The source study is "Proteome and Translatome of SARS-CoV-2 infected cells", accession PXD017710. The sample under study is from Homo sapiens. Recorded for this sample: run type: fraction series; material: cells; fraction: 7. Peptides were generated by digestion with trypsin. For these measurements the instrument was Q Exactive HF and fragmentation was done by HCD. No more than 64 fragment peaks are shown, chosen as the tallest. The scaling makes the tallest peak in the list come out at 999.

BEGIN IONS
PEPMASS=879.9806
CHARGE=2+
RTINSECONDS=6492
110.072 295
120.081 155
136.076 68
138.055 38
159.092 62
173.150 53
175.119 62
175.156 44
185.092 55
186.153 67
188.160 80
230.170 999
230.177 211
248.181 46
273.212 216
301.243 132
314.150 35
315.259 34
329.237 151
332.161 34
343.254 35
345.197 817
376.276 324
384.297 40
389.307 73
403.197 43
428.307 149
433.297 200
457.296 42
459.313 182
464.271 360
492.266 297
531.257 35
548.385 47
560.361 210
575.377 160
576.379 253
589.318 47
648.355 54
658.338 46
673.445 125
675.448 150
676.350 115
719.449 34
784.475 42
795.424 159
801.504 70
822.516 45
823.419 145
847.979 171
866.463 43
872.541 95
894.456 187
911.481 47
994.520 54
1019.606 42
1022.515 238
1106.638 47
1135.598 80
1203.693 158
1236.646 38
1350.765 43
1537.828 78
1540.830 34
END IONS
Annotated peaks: 376.28 -> y1, 345.20 -> b1, 492.27 -> b2, 589.32 -> b3, 676.35 -> b4, 823.42 -> b5, 894.46 -> b6, 1022.52 -> b7, 1135.60 -> b8, 1236.65 -> b9, 459.31 -> y2-64, 560.36 -> y3-64, 673.45 -> y4-64, 801.50 -> y5-64, 872.54 -> y6-64, 1019.61 -> y7-64, 1106.64 -> y8-64, 1203.69 -> y9-64, 1350.77 -> y10-64, 658.34 -> b4-18, 464.27 -> a2, 648.36 -> a4, 795.42 -> a5, 866.46 -> a6, 994.52 -> a7, 847.98 -> parent-64(2+), 314.15 -> FPS-18 internal, 332.16 -> FPS internal, 403.20 -> PSFA internal, 531.26 -> PSFAQ internal, 120.08 -> imm. F, 230.17 -> intact tag
Assignment: [+229.1629]-DFPSFAQLTM[+15.9949]K[+229.1629] - 0.99
Monoisotopic mass: 1757.9428 Da
Mass error: +2.2 ppm
Matched intensity: 64%
Bond coverage: 10 of 10
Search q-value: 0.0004
From protein: Diphosphomevalonate decarboxylase (MVD, P53602)
Protein's organism: Homo sapiens